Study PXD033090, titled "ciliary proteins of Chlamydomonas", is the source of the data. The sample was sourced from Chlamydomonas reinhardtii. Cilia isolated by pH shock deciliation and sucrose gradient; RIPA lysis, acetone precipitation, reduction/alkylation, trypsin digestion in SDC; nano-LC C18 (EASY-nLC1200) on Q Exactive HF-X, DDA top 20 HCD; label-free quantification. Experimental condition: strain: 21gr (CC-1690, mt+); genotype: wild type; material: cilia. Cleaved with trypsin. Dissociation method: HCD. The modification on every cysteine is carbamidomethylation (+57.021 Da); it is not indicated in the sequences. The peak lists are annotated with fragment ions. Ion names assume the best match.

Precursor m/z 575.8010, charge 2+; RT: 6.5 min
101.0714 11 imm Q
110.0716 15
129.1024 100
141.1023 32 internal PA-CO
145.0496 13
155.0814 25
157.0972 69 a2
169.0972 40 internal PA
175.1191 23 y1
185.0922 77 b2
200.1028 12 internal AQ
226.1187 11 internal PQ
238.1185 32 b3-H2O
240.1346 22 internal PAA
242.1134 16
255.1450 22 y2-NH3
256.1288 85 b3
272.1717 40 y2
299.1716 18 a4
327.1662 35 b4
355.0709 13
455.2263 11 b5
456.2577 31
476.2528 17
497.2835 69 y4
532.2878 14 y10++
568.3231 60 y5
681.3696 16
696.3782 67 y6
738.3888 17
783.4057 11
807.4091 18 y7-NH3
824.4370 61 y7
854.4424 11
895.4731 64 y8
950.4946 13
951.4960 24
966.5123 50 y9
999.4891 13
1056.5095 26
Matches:
* SPAAQQAPQPR [high, 99%]
Molecular formula: C48H79N17O16; Theoretical neutral mass: 1149.5891 Da; Precursor mass error: -1.4 ppm; Backbone bonds with an ion: 9 of 10; Protein: Uncharacterized protein (CHLRE_12g555378v5, A0A2K3D742); Position in protein: 327-337